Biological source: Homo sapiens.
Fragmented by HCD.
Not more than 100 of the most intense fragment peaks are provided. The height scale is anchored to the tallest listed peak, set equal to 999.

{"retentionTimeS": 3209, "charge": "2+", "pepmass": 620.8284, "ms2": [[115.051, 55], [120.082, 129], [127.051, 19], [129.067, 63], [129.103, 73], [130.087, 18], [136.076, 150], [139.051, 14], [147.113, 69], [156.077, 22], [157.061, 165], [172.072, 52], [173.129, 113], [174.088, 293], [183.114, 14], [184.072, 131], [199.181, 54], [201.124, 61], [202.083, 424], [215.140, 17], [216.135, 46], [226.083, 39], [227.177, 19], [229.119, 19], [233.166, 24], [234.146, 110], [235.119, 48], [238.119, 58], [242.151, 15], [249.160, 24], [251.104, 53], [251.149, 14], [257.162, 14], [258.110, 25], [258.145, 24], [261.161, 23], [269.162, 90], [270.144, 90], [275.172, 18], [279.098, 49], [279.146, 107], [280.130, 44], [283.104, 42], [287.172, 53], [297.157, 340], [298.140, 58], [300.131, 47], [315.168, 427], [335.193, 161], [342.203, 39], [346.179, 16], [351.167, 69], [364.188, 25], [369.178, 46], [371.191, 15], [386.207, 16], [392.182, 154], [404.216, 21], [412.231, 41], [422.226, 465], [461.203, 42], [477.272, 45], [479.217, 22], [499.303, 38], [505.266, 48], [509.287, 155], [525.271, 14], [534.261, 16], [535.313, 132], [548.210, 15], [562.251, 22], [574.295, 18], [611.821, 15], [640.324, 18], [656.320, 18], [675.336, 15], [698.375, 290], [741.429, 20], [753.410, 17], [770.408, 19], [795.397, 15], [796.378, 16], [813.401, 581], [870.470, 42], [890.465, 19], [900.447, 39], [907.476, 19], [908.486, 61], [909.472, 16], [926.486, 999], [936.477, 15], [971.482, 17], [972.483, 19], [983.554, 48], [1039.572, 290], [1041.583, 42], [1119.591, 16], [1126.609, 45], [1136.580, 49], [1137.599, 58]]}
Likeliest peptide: NSILDYISTSK
Conf.: 99%
Calculated mass: 1239.6347 Da
Intensity explained: 71%
Source protein: COP9 signalosome complex subunit 2 (COPS2, P61201)
Location: 113-123
Precursor neutral mass: 1239.642 Da
Order taken from the database: none
Labelled peaks: 147.113 y1 | 234.146 y2 | 335.193 y3 | 422.226 y4 | 535.313 y5 | 698.375 y6 | 813.401 y7 | 926.486 y8 | 1039.572 y9 | 1126.609 y10 | 202.083 b2 | 315.168 b3 | 129.103 y1-H2O | 130.087 y1-NH3 | 216.135 y2-H2O | 404.216 y4-H2O | 795.397 y7-H2O | 796.378 y7-NH3 | 184.072 b2-H2O | 297.157 b3-H2O | 298.140 b3-NH3 | 525.271 b5-H2O | 174.088 a2 | 287.172 a3 | 611.821 p-H2O^2+ | 173.129 int(SI-CO) | 183.114 int(SI-H2O) | 199.181 int(IL-CO) | 201.124 int(SI) | 227.177 int(IL) | 229.119 int(LD) | 251.104 int(DY-CO) | 279.098 int(DY) | 342.203 int(ILD) | 346.179 int(YIS-H2O) | 364.188 int(YIS) | 392.182 int(LDY) | 479.217 int(DYIS) | 505.266 int(ILDY) | 136.076 immonium Y
Further peaks fit a co-eluting peptide: GNQLQEFAAM(ox)LMPHQK/3 at m/z 620.31, with 172.072 b2 | 275.172 y2 | 300.131 b3 | 412.231 y3 | 509.287 y4 | 640.324 y5 | 753.410 y6 | 900.447 y7 | 971.482 y8